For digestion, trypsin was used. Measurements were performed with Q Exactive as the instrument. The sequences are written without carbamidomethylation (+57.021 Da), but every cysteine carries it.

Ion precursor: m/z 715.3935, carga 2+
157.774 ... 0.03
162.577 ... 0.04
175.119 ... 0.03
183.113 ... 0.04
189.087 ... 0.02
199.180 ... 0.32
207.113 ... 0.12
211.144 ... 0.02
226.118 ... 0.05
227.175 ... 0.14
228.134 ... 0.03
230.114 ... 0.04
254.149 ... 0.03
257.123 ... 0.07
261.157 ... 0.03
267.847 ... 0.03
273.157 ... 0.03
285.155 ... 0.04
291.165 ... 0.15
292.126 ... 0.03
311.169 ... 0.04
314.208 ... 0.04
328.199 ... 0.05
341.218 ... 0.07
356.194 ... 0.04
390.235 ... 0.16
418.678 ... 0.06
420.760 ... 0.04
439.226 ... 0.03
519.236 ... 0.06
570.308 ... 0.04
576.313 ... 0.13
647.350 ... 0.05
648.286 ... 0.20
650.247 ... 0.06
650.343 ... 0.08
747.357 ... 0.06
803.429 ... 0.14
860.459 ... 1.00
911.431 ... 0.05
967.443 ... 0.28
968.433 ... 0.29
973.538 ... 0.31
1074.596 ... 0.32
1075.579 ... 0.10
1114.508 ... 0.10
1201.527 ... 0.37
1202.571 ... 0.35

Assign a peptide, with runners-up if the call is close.
GAVGATLGGVAWVGSK
Reliability: firm, 99%

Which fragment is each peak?
228.134 b3
230.114 internal GAT
273.157 y3-H2O
285.155 b4
291.165 y3
328.199 a5
356.194 b5
390.235 y4
439.226 b6-H2O
576.313 y5
647.350 y6
803.429 y8
860.459 y9
973.538 y10
1074.596 y11
Further peaks fit a co-eluting peptide: LLSFGYVEEENK [z=2] - b2 227.175, y2 261.157, b3 314.208, y4 519.236, y5 648.286, y9 1114.508, y10 1201.527